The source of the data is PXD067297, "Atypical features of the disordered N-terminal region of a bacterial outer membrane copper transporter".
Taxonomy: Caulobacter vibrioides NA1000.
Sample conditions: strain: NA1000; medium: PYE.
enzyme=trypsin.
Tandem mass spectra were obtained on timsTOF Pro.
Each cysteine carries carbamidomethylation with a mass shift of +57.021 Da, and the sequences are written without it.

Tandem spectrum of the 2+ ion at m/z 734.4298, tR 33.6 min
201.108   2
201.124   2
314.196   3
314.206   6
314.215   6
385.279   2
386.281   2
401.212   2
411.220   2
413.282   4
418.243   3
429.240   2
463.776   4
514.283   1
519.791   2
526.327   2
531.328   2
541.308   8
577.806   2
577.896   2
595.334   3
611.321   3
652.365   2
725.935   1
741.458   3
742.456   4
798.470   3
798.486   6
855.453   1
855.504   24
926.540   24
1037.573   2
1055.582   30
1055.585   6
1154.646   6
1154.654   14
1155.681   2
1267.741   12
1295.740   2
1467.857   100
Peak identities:
  201.124 b2
  314.206 b3
  385.279 a4
  401.212 y3-17
  413.282 b4
  418.243 y3
  463.776 y9(2+)
  519.791 y10-17(2+)
  531.328 y4
  652.365 b7-18
  741.458 y6
  798.486 y7
  855.504 y8
  926.540 y9
  1037.573 y10-18
  1055.585 y10
  1154.654 y11
  1267.741 y12
  1467.857 precursor
Proposed peptides:
1. SLIVEAGGPIIKDR, very high
Modifications: none
Elemental formula: C65H114N18O20
Monoisotopic mass: 1466.8457 Da
Error: -0.4 ppm
Intensity explained: 72%
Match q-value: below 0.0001
Organism: Caulobacter vibrioides